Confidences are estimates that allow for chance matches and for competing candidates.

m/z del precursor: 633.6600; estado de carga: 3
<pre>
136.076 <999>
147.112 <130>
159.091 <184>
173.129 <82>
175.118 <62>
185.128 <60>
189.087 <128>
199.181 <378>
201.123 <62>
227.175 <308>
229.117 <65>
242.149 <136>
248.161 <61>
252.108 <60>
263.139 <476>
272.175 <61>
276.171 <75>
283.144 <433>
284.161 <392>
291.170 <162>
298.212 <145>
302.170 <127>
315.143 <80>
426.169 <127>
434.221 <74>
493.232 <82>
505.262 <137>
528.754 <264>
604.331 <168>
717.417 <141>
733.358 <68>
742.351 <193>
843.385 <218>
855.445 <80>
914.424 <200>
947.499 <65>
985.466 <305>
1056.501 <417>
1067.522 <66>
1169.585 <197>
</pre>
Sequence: TSLIQWLAAATGNHC(+57.02)VR isolated at M+1
Chance of being right: 90%
Modifications: carbamidomethylation on C15 | Calculated mass: 1896.9629 Da | Share of listed intensity explained: 56% | Backbone bonds with an ion: 10 of 16
Interpreted peaks: 159.091 = imm W, 173.129 = SL-CO internal, 175.118 = y1, 185.128 = LA internal, 189.087 = b2, 199.181 = LI-CO internal, 201.123 = SL internal, 227.175 = LI internal, 242.149 = IQ internal, 252.108 = NH internal, 284.161 = b3-H2O, 302.170 = b3, 315.143 = QW internal, 434.221 = y3, 493.232 = y9^2, 528.754 = y10^2, 733.358 = y13-H2O^2, 742.351 = y6, 843.385 = y7, 855.445 = y15^2, 914.424 = y8, 985.466 = y9, 1056.501 = y10, 1169.585 = y11

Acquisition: Source species: Homo sapiens. For digestion, trypsin was used. Fragment ions were generated by HCD.